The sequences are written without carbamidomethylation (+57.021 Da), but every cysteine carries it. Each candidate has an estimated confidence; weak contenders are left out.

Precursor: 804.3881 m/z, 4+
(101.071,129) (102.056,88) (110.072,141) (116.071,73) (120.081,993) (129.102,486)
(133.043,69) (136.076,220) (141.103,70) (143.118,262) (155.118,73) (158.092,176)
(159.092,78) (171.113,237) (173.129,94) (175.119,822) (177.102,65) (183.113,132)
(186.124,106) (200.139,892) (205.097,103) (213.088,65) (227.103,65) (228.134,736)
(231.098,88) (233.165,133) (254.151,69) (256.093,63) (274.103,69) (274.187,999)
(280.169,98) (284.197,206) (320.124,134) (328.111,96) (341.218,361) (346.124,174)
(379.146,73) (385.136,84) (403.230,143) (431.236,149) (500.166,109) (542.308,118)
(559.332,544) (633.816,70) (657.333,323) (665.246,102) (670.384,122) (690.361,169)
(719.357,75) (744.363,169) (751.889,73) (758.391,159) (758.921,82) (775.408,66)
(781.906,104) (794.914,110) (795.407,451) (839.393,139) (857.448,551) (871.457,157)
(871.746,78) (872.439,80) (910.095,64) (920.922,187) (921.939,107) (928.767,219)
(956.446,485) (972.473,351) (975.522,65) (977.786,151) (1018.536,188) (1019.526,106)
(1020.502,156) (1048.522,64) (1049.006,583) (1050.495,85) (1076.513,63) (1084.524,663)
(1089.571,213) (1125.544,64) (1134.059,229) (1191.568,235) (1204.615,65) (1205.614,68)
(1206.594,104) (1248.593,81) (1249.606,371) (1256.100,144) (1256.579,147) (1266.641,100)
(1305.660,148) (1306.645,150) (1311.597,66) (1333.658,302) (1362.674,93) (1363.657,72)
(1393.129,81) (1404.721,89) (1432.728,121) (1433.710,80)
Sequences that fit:
* LGIFGDTEDVAGKAYTGREFDDLSPEQQR [confident]
Modifications: none | Formula: C139H212N38O50 | Matched intensity: 47% | Bonds covered: 17 of 28 | Source protein: Sarcoplasmic/endoplasmic reticulum calcium ATPase 3 (ATP2A3, Q93084) | Protein positions: 639-667 | Protein's organism: Homo sapiens | Order not fixed by the main ion series: L1-G2, F4-T7, T16-D21, P25-E26
Labelled peaks: 101.071 imm(Q), 102.056 imm(E), 120.081 imm(F), 136.076 imm(Y), 143.118 a2, 158.092 y1-NH3, 171.113 b2, 175.119 y1, 228.134 internal-VAG, 256.093 internal-GDT-H2O, 274.103 internal-GDT, 284.197 b3, 320.124 internal-FGD, 328.111 internal-DTE-H2O, 346.124 internal-DTE, 431.236 y3, 657.333 y5, 744.363 y6, 839.393 y14^2, 857.448 y7, 920.922 y15^2, 928.767 b26^3, 956.446 y16^2, 972.473 y8, 977.786 y26^3, 1020.502 y17^2, 1049.006 y18^2, 1084.524 y19^2, 1125.544 y20-NH3^2, 1134.059 y20^2, 1191.568 y21^2, 1256.100 y22^2

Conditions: The sample under study is from Homo sapiens. The digest was prepared with trypsin. The peptide ions were fragmented by HCD.